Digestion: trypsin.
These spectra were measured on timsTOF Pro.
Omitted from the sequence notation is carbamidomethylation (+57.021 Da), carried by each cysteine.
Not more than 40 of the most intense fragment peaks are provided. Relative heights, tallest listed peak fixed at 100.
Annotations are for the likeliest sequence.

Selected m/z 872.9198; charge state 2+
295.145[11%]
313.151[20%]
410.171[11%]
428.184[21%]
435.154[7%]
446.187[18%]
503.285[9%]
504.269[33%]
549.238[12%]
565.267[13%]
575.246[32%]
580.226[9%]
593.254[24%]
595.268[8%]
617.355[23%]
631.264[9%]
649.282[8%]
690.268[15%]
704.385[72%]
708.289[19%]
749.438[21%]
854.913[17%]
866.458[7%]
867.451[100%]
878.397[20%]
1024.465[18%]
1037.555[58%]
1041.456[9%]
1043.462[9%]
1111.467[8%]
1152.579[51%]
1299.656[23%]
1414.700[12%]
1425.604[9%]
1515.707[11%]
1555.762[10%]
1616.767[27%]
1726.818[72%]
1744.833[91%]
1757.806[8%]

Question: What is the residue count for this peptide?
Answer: A total of 16 residues.

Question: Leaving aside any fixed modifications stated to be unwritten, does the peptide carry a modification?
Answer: Yes. On the peptide: deamidation on Q15.

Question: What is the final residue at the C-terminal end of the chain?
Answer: Lysine (K)

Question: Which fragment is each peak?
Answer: 313.151 = b4-H2O, 428.184 = b5-H2O, 435.154 = DFDG internal, 446.187 = b5, 504.269 = y4, 565.267 = a6, 575.246 = b6-H2O, 593.254 = b6, 617.355 = y5, 690.268 = b7-H2O, 704.385 = y6, 708.289 = b7, 867.451 = y7, 878.397 = b9, 1037.555 = y9, 1041.456 = b10, 1152.579 = y10, 1299.656 = y11, 1414.700 = y12, 1515.707 = y13, 1616.767 = y14, 1744.833 = p

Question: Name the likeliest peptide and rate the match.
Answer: GATTDFDGLYSIEVQ[Deamidated]K (confidence 95%)

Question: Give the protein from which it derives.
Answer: SusC/RagA family TonB-linked outer membrane protein (BKM63_21970, A0A1J7BLH6), residues 49 to 64 (shared; other genes: 1).

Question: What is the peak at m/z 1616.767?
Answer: The annotation at m/z 1616.767 is y14, which stands for the last 14 residues (TTDFDGLYSIEVQK), charge 1+.

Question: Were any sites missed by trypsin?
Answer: None.

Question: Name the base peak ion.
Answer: Ion: y7. m/z: 867.451. Corresponds to the last 7 residues (YSIEVQK), charge 1+.